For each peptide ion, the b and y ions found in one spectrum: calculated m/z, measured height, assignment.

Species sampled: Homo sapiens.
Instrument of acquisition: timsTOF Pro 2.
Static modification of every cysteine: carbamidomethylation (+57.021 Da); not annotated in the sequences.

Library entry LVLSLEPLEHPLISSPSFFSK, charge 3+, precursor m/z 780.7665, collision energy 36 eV
```
213.1598[42] <b2>
326.2438[8] <b3>
381.2133[47] <y3>
413.2758[91] <b4>
615.3137[25] <y5>
655.4025[40] <b6>
673.8588[54] <y12++>
712.3665[58] <y6>
794.9221[63] <y14++>
799.3985[9] <y7>
843.4485[63] <y15++>
886.4305[21] <y8>
907.9698[87] <y16++>
964.5118[60] <y17++>
999.5146[100] <y9>
1008.0278[41] <y18++>
1064.5698[83] <y19++>
1112.5986[45] <y10>
1114.1041[71] <y20++>
1131.6409[53] <b10>
1209.6514[51] <y11>
1346.7103[40] <y12>
```

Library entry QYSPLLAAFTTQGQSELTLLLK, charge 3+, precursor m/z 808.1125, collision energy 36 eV
```
292.1292[36] <b2>
373.2809[52] <y3>
379.1612[62] <b3>
486.3650[52] <y4>
587.4127[50] <y5>
589.2980[33] <b5>
665.8824[83] <y12++>
700.4968[73] <y6>
702.3821[70] <b6>
773.4192[52] <b7>
844.4564[34] <b8>
916.5714[20] <y8>
991.5247[31] <b9>
1022.5881[44] <y19++>
1044.6299[17] <y9>
1066.1041[52] <y20++>
1101.6514[52] <y10>
1229.7100[100] <y11>
1321.6787[34] <b12>
1330.7577[61] <y12>
1431.8053[8] <y13>
```

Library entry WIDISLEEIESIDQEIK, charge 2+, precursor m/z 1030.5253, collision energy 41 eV
```
415.1976[88] <b3>
517.2980[29] <y4>
528.2817[54] <b4>
615.3137[57] <b5>
728.3978[58] <b6>
745.4091[85] <y6>
832.4411[69] <y7>
857.4404[20] <b7>
961.4836[89] <y8>
1074.5677[34] <y9>
1099.5670[100] <b9>
1203.6104[9] <y10>
1228.6096[51] <b10>
1532.7690[38] <y13>
```

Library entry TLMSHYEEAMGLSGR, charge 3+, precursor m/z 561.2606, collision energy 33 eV
```
319.1725[40] <y3>
432.2565[40] <y4>
433.2115[33] <b4>
489.2780[100] <y5>
620.3185[45] <y6>
625.2852[74] <y11++>
691.3556[35] <y7>
734.3214[28] <y13++>
790.8634[42] <y14++>
820.3982[27] <y8>
862.3763[19] <b7>
949.4407[48] <y9>
991.4189[25] <b8>
1062.4561[23] <b9>
1112.5040[51] <y10>
1250.5181[19] <b11>
```